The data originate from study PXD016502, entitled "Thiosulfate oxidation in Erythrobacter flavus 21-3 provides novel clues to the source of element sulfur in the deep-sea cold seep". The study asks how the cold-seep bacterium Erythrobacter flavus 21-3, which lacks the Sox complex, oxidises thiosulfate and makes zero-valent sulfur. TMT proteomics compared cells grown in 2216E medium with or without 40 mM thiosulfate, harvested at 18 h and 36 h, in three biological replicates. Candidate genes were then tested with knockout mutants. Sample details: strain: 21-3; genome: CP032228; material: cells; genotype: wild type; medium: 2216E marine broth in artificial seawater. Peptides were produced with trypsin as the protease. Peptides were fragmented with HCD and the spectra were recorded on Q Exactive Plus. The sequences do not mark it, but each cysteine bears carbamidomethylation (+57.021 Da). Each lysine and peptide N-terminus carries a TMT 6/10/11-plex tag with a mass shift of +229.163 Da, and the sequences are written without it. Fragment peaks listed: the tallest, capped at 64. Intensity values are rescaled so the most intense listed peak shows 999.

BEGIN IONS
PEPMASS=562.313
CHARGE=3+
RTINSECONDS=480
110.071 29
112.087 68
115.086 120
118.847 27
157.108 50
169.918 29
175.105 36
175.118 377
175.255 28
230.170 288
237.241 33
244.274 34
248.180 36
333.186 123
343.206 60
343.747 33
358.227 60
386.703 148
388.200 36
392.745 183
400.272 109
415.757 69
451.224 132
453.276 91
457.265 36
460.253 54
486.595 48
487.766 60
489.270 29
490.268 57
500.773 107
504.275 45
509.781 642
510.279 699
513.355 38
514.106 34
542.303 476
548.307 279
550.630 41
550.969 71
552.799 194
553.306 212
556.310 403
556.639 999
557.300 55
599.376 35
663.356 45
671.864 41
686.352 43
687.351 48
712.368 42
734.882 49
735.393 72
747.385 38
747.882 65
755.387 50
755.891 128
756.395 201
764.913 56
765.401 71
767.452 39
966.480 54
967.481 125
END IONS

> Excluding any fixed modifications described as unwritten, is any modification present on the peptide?
Nope.

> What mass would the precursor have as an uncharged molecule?
The calculation (m/z − 1.00728) × 3 returns 1683.917 Da.

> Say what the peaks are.
175.118 -> y1 +R | 343.206 -> y3 +PA | 386.703 -> y7^2+ | 451.224 -> y8^2+ +E | 400.272 -> b2 +VA | 513.355 -> b3 +I | 392.745 -> b5^2+ +RD | 457.265 -> b6^2+ +E | 671.864 -> b10^2+ | 157.108 -> y1-H2O | 767.452 -> b5-NH3 | 663.356 -> b10-NH3^2+ | 747.385 -> b12-NH3^2+ | 556.310 -> prec-H2O^3+ | 556.639 -> prec-NH3^3+ | 112.087 -> imm R-NH3 | 230.170 -> intact tag | 747.882 -> b12-NH3^2+ iso1

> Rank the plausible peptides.
VAIRDESGERPAR
Match probability: 95%